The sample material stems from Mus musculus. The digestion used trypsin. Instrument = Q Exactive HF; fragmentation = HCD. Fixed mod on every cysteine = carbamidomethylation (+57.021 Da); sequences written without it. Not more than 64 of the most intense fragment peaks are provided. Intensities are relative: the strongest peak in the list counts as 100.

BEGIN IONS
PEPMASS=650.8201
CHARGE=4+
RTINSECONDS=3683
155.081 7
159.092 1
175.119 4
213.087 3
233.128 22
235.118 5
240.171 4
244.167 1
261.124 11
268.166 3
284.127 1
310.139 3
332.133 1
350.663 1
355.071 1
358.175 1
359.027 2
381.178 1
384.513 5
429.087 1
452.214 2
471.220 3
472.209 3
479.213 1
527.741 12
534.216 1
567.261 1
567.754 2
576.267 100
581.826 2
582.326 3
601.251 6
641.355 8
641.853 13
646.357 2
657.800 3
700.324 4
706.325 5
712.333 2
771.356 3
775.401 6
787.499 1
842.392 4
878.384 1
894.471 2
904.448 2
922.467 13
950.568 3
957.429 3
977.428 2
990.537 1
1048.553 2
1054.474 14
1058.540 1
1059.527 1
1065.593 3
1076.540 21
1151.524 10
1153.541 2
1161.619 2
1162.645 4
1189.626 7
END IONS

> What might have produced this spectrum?
#1 KLFQEEFPGIPYPPDAAVECHR (secure, 99%)

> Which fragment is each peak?
y10 2+ at 576.27 | int PY-CO at 233.13 | b9 at 1076.54 | y9 at 1054.47 | b7 at 922.47 | y9 2+ at 527.74 | int PY at 261.12 | y10 at 1151.52 | int PG at 155.08 | b10 at 1189.63 | b6 at 775.40 | y4 at 601.25 | y12 2+ at 706.33 | y10 3+ at 384.51 | y1 at 175.12 | y5 at 700.32 | y7 at 842.39 | y8 at 957.43 | y12 3+ at 471.22 | int PD at 213.09 | y11 2+ at 657.80 | y6 at 771.36 | int PGI at 268.17 | int PPD at 310.14 | y3 at 472.21 | y10-NH3 2+ at 567.75 | a9 at 1048.55 | int PPDAA at 452.21 | b7-H2O at 904.45 | a7 at 894.47 | b5 at 646.36 | int FQEE at 534.22 | y10-H2O 2+ at 567.26 | b9-H2O at 1058.54 | y5 2+ at 350.66 | int PPDA at 381.18 | int PYP at 358.18 | y8 2+ at 479.21

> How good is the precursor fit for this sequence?
-0.6 ppm, based on a calculated m/z of 650.8205.